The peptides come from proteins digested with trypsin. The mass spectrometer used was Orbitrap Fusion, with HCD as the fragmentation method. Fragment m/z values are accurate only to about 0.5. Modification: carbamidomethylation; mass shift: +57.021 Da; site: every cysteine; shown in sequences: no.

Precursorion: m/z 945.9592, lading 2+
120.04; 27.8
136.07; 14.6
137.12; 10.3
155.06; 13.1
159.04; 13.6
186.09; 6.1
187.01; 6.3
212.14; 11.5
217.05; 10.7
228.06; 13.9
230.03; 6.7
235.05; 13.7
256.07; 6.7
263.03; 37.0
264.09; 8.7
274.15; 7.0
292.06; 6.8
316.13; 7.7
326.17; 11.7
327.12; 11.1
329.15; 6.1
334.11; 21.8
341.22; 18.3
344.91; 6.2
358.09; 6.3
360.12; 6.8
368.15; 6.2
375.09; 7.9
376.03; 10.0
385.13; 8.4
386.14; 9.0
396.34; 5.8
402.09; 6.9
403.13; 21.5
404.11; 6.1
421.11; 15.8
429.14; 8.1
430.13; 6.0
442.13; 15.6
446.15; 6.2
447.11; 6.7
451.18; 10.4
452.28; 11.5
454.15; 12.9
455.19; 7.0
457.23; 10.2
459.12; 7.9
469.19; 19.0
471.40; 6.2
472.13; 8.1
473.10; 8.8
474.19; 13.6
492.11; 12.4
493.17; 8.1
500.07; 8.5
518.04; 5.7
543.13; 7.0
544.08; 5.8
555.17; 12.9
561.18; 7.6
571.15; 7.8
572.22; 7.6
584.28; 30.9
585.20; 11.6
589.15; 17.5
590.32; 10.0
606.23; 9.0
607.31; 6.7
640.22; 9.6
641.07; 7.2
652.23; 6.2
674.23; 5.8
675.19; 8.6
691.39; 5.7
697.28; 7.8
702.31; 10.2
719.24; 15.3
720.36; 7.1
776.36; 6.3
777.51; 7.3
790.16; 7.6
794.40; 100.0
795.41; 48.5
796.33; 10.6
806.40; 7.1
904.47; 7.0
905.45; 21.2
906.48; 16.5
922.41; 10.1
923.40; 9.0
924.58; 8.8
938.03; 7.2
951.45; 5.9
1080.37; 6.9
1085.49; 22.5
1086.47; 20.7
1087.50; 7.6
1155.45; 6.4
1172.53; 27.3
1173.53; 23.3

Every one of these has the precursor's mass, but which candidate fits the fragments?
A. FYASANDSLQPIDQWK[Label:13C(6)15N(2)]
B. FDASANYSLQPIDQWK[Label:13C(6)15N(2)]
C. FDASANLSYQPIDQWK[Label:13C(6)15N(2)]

Which one? C, FDASANLSYQPIDQWK[Label:13C(6)15N(2)].

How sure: 0.99
Ions assigned:
imm(Y) 136.07
y1+ 155.06
imm(W) 159.04
a2+ 235.05
b2+ 263.03
b3-H2O+ 316.13
b3+ 334.11
y2+ 341.22
b4-H2O+ 403.13
b4+ 421.11
y3-H2O+ 451.18
y3+ 469.19
b5-H2O+ 474.19
b5+ 492.11
y4+ 584.28
y4+ isotope 585.20
b6-NH3+ 589.15
b6+ 606.23
y5+ 697.28
b7-NH3+ 702.31
b7+ 719.24
b7+ isotope 720.36
y6-H2O+ 776.36
y6+ 794.40
y6+ isotope 795.41
b8+ 806.40
y7-H2O+ 904.47
y7-NH3+ 905.45
y7+ 922.41
b9-H2O+ 951.45
b10-NH3+ 1080.37
y8+ 1085.49
y9-NH3+ 1155.45
y9+ 1172.53
y9+ isotope 1173.53